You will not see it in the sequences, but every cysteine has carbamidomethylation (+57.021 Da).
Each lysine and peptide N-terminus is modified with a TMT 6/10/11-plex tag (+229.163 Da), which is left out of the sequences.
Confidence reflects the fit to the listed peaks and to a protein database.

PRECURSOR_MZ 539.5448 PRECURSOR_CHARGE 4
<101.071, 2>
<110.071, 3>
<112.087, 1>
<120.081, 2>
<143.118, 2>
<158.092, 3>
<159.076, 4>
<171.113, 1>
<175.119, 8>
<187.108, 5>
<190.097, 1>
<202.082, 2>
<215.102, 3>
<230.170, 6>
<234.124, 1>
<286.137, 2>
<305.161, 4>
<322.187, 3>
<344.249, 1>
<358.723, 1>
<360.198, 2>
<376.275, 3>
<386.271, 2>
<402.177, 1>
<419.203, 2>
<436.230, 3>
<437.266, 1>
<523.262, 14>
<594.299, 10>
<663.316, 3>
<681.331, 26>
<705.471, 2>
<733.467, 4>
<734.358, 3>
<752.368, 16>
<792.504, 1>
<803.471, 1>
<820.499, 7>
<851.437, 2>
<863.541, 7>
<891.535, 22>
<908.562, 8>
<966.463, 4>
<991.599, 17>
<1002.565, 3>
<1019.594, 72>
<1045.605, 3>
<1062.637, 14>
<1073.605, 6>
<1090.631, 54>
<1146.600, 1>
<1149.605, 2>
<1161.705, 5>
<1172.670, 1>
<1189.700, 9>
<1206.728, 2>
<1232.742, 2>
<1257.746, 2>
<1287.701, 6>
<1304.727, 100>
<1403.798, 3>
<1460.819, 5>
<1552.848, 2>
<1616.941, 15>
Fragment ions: 101.071 [imm(Q)], 110.071 [imm(H)], 112.087 [imm(R-NH3)], 120.081 [imm(F)], 143.118 [internal AV-CO], 158.092 [y1-NH3+], 159.076 [internal SA], 171.113 [internal AV], 175.119 [y1+], 187.108 [internal VD-CO], 202.082 [internal SN], 215.102 [internal VD], 230.170 [tag ion], 286.137 [internal AVD], 305.161 [y2-NH3+], 322.187 [y2+], 358.723 [b4-NH3++], 386.271 [b1+], 419.203 [y3-NH3+], 436.230 [y3+], 437.266 [b6-H2O++], 523.262 [y4+], 594.299 [y5+], 663.316 [y6-H2O+], 681.331 [y6+], 705.471 [a4+], 733.467 [b4+], 734.358 [y7-H2O+], 752.368 [y7+], 792.504 [a5+], 803.471 [b5-NH3+], 820.499 [b5+], 851.437 [y8+], 863.541 [a6+], 891.535 [b6+], 966.463 [y9+], 991.599 [a7+], 1002.565 [b7-NH3+], 1019.594 [b7+], 1062.637 [a8+], 1073.605 [b8-NH3+], 1090.631 [b8+], 1161.705 [a9+], 1172.670 [b9-NH3+], 1189.700 [b9+], 1287.701 [b10-NH3+], 1304.727 [b10+], 1403.798 [b11+]
Top candidate: RPLHSAQAVDVASASNFR
Match confidence: almost certain, 99%
Chemical formula: C90[13C]4H152N29[15N]O28
Precursor error: +0.2 ppm
Explained intensity: 90%
Cleavages seen: 15 of 17
Source protein: Aminopeptidase B (RNPEP, Q9H4A4)
Location: 15-32
Observed mass: 2154.150 Da

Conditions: The biological material was derived from Homo sapiens. Recorded for this sample: material: esophageal biopsy; multiplexed: Barrett's esophagus, paired adjacent normal and non-Barrett's control biopsies. The proteins had been digested by trypsin. MS used: Q Exactive HF-X. The peak lists were processed by MaxQuant, which moves fragments of known charge to their 1+ m/z.